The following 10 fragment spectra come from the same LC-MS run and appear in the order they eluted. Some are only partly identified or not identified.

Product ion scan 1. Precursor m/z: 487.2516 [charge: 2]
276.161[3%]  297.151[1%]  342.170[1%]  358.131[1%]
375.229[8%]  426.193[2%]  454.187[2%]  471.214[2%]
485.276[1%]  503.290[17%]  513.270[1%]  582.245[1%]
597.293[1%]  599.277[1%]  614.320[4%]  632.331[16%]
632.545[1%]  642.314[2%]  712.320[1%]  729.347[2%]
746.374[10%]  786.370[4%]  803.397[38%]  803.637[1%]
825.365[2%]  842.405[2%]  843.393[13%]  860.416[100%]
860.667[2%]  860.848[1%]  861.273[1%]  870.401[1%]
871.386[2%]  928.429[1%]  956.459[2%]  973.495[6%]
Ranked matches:
1) LNNEGSLNL - 90%
2) LNENQVRT - 5%
Assigned peaks under the best match: 860.42 y8, 503.29 y5, 632.33 y6, 843.39 y8-NH3, 746.37 y7, 973.50 p, 614.32 y6-H2O, 729.35 y7-NH3, 825.37 b8-NH3, 842.41 b8, 454.19 b4-NH3, 471.21 b4, 485.28 y5-H2O

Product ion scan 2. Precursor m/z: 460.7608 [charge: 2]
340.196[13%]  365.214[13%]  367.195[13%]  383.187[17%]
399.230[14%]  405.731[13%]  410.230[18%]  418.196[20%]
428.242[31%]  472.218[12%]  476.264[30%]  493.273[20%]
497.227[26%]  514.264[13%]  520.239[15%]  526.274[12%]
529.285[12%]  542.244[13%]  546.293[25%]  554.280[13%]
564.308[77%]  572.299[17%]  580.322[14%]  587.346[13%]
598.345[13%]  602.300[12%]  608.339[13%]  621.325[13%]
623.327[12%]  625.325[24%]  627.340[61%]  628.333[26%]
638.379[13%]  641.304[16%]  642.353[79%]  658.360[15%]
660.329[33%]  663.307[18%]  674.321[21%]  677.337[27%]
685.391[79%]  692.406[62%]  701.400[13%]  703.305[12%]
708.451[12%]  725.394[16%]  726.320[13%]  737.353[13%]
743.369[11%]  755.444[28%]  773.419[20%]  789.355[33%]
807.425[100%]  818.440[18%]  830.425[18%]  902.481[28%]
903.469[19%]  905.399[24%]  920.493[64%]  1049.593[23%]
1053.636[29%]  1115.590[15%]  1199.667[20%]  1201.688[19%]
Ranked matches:
1) LDKAQAKF - 98%
Assigned peaks: 807.43 y7, 564.31 y5, 692.41 y6, 627.34 b6, 428.24 b4, 755.44 b7, 628.33 b6 iso1, 493.27 y4, 410.23 b4-H2O, 399.23 internal-KAQA, 365.21 y3

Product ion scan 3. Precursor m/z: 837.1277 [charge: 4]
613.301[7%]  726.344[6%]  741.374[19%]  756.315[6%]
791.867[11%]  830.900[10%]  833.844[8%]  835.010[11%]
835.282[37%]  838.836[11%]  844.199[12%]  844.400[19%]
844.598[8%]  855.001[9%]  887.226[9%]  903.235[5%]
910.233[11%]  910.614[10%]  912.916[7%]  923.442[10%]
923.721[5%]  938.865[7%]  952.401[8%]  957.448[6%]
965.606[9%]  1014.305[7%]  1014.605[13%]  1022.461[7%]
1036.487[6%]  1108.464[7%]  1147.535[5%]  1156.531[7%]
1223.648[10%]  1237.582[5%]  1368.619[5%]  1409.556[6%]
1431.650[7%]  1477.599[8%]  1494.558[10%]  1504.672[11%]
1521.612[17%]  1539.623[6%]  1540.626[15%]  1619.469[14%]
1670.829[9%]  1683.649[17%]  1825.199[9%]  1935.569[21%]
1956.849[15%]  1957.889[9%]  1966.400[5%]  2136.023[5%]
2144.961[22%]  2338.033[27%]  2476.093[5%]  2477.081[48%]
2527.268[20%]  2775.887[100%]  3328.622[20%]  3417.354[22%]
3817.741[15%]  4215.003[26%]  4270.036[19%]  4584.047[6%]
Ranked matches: no reliable match

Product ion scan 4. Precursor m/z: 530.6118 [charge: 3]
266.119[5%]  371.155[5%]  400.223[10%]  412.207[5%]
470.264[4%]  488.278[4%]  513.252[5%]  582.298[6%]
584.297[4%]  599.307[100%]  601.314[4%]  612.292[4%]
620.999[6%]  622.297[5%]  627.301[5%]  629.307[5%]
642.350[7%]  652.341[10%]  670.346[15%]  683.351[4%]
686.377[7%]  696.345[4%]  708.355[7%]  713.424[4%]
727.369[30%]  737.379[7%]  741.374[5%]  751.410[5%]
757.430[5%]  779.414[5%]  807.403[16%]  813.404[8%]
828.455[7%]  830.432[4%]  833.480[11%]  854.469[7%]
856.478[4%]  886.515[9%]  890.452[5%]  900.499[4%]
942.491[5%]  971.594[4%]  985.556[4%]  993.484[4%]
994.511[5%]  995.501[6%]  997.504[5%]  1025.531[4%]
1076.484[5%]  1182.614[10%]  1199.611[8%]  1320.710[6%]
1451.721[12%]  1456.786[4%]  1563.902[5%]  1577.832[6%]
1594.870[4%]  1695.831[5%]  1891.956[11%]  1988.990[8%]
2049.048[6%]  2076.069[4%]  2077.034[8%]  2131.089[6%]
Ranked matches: not identified

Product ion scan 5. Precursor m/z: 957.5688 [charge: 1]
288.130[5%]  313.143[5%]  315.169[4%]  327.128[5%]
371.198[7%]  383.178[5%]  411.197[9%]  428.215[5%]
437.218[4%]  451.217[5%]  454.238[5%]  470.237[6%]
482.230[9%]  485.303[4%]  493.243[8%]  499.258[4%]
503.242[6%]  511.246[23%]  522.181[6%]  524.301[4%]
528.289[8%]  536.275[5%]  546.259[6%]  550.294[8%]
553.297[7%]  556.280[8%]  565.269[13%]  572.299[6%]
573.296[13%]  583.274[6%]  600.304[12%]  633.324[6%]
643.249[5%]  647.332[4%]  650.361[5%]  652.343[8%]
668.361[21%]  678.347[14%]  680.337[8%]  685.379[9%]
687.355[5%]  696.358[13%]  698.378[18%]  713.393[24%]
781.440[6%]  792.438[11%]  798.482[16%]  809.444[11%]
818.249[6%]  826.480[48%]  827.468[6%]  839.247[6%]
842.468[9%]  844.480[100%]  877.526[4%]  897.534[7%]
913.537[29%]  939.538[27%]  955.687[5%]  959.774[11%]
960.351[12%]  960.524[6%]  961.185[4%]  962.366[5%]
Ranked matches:
1) VRDGATLIL - 95%
Assigned peaks: 826.48 b8, 939.54 p-H2O, 713.39 b7, 798.48 a8, 696.36 b7-NH3, 600.30 b6, 809.44 b8-NH3, 482.23 b5-NH3, 411.20 b4-NH3, 371.20 b3, 583.27 b6-NH3, 428.22 b4, 499.26 b5

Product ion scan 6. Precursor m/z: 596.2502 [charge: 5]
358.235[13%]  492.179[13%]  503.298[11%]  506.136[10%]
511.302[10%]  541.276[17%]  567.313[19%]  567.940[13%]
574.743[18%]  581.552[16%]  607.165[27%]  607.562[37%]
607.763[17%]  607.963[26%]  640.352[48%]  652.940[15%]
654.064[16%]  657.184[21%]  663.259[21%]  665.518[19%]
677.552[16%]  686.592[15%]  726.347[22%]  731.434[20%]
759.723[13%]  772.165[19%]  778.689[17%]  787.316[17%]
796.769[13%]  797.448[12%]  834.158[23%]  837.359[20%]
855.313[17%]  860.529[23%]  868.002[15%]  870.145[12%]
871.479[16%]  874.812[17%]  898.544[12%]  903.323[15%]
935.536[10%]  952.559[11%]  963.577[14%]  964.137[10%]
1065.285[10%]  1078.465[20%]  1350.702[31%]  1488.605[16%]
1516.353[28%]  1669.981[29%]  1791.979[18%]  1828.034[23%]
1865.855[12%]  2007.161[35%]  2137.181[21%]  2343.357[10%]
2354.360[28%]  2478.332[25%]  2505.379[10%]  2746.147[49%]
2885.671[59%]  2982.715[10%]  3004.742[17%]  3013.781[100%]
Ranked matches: no peptide assigned

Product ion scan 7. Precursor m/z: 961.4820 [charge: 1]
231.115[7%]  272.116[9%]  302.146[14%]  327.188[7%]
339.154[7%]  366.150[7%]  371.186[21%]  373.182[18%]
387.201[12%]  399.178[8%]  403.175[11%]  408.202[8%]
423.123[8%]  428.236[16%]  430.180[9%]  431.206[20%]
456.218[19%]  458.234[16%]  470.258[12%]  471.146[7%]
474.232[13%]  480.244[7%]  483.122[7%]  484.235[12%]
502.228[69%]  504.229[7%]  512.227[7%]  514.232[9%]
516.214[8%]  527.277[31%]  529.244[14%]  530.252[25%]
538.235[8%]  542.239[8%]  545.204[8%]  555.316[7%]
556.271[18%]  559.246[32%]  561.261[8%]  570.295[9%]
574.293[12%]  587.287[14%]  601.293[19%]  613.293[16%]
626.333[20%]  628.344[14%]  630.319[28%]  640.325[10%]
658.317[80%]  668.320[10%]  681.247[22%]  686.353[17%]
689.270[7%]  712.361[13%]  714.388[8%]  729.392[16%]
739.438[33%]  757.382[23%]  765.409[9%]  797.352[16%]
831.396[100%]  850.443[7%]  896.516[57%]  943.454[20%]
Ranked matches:
1) MVAAEVGVW - 95%
Assigned peaks: 658.32 b7, 502.23 b5, 630.32 a7, 757.38 b8, 371.19 internal-VAAE, 943.45 p-H2O, 601.29 b6, 373.18 b4, 729.39 a8, 302.15 b3, 474.23 a5, 272.12 internal-AAE, 231.12 b2

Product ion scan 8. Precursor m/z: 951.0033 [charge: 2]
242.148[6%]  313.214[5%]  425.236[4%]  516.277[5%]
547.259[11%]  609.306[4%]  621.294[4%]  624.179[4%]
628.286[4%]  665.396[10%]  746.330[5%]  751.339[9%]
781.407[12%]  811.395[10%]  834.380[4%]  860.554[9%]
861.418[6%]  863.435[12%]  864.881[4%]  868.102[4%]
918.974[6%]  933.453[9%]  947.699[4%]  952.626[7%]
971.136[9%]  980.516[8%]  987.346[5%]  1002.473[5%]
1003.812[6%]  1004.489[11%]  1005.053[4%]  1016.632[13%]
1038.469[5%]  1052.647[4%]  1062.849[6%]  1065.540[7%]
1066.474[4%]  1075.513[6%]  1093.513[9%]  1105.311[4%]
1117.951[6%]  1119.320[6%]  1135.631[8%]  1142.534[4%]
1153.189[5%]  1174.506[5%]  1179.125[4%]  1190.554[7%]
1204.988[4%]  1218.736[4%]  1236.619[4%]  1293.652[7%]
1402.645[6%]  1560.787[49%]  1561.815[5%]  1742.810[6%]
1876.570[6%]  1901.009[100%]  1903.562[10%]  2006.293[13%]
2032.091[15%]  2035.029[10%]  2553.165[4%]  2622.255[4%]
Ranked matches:
1) IGAVPGIGPSLQKPFQEY - 90%
Assigned peaks: 1901.01 p, 1560.79 y14, 665.40 b8, 811.40 y6, 1293.65 y11, 242.15 b3, 1561.82 y14 iso1, 1236.62 y10, 1218.74 b13

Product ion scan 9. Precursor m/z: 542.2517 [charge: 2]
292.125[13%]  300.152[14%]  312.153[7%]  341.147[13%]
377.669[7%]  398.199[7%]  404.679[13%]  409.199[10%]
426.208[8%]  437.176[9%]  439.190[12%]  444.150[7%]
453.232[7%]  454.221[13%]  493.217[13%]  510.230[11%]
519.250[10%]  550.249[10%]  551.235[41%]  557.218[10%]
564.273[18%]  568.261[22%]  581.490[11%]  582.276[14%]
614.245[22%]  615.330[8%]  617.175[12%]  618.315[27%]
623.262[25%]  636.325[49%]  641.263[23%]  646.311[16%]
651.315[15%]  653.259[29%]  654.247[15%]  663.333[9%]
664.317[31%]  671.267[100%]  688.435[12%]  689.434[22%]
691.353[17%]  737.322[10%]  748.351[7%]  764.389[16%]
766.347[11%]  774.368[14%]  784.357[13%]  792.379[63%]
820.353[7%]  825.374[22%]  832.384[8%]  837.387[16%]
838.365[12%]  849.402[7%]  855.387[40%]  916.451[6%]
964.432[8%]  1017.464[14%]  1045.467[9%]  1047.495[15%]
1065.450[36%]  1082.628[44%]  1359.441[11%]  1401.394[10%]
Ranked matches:
1) WLSFDVTDT - 80%
2) none of these - 20%
Assigned peaks: 784.36 y7, 766.35 y7-H2O, 550.25 y5, 964.43 b8, 849.40 b7, 748.35 b6

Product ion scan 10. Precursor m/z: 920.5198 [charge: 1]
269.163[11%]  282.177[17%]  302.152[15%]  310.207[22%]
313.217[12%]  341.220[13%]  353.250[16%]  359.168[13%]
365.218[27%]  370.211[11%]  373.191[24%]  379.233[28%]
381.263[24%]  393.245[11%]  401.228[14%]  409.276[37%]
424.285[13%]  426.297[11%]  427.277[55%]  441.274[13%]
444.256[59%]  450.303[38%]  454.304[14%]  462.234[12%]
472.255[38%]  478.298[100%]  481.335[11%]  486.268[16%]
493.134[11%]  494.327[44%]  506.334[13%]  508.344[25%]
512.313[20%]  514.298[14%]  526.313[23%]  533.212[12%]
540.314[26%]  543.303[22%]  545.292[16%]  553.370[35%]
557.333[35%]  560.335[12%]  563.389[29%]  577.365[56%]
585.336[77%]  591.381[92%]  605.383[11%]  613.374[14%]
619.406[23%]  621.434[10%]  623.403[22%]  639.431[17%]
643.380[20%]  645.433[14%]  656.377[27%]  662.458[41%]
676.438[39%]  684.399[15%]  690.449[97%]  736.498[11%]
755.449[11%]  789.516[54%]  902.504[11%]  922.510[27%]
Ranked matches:
1) MAVGLIVAF - 70%
2) MNLLLAVF - 20%
Assigned peaks under the best match: 585.34 b6, 444.26 a5, 789.52 y8, 472.26 b5, 619.41 y6, 302.15 b3, 684.40 b7, 359.17 b4, 755.45 b8, 902.50 p-H2O

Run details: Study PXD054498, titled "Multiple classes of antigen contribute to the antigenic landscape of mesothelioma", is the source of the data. The material is from Homo sapiens. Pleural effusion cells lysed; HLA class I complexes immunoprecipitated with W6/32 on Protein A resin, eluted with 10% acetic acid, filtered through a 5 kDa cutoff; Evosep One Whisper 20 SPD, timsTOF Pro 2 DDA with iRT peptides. The experiment did not involve protease digestion of the sample. The mass spectrometer used for acquisition was Bruker Daltonics timsTOF series.